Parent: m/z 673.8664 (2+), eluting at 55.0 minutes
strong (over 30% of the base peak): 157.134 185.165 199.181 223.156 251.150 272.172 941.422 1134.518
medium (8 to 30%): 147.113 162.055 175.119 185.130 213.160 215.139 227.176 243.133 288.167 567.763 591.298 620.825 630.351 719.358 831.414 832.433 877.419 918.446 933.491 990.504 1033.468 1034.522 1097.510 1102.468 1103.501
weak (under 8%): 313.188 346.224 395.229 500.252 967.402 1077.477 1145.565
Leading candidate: AIQTTLQTDEVK
Assignment confidence: high, 90%
Other contenders: n/a
Elemental formula: C57H99N15O22
Monoisotopic mass: 1345.7089 Da
Error: +6.9 ppm
Explained intensity: 16%
Backbone bonds with an ion: 7 of 11
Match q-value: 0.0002
Assigned peaks: 147.113 (y(1)); 157.134 (a(2)); 185.130 (b(2)); 313.188 (b(3)); 591.298 (y(5)); 719.358 (y(6)); 832.433 (y(7)); 933.491 (y(8)); 1145.565 (y(10)-NH3)

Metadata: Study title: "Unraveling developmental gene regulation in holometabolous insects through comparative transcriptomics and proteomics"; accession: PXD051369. The sample analysed here came from Bombyx mori. Developmental time course of the silkworm Bombyx mori covering egg, larval, pupal and adult stages, profiled by paired proteomics and 3' RNA-seq from the same whole-animal samples. Five pooled replicates per timepoint were measured by label-free single-shot proteomics to characterise stage-specific protein dynamics and compare them with transcripts and with Drosophila melanogaster. Sample conditions: material: whole animal; time: egg, freshly laid (white); stage: egg. Digestion was done with trypsin. Mass spectrometer: Orbitrap Exploris 480. Fragmentation method: HCD.